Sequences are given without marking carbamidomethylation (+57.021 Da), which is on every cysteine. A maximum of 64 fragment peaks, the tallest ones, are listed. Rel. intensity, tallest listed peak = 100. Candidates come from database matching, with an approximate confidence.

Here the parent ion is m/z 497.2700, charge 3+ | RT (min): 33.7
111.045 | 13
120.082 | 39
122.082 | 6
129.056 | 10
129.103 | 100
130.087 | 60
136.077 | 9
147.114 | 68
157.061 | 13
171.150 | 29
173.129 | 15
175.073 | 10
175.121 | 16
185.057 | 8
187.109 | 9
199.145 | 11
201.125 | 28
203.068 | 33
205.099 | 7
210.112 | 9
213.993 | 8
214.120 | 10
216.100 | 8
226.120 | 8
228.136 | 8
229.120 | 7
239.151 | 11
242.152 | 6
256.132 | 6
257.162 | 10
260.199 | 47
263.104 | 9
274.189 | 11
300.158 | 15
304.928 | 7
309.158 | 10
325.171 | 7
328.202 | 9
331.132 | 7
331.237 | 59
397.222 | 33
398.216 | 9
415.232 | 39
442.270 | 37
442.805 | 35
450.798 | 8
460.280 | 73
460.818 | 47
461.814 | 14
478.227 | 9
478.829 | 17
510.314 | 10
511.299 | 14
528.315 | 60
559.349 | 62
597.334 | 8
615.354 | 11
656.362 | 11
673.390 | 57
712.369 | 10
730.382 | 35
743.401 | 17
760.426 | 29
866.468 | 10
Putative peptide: KQASLSDSNVEALK
Confidence in the match: 99%
Elemental formula: C62H108N18O24
Precursor error: +6.6 ppm
Intensity explained: 72%
Species: Homo sapiens
Annotated peaks: 120.082 [b2-H2O++]; 129.103 [y1-H2O]; 130.087 [y1-NH3]; 147.114 [y1]; 173.129 [internal SL-CO]; 175.073 [internal SD-CO]; 185.057 [internal SD-H2O]; 201.125 [internal SL]; 203.068 [internal SD]; 214.120 [internal NV]; 229.120 [internal VE]; 239.151 [b2-H2O]; 257.162 [b2]; 260.199 [y2]; 300.158 [internal VEA]; 328.202 [b3]; 331.237 [y3]; 397.222 [b4-H2O]; 415.232 [b4]; 442.270 [y4-H2O]; 460.280 [y4]; 510.314 [b5-H2O]; 528.315 [b5]; 559.349 [y5]; 597.334 [b6-H2O]; 615.354 [b6]; 656.362 [y6-NH3]; 673.390 [y6]; 712.369 [b7-H2O]; 730.382 [b7]; 743.401 [y7-NH3]; 760.426 [y7]

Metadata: The sample was sourced from Homo sapiens. Peptide fragmentation: HCD.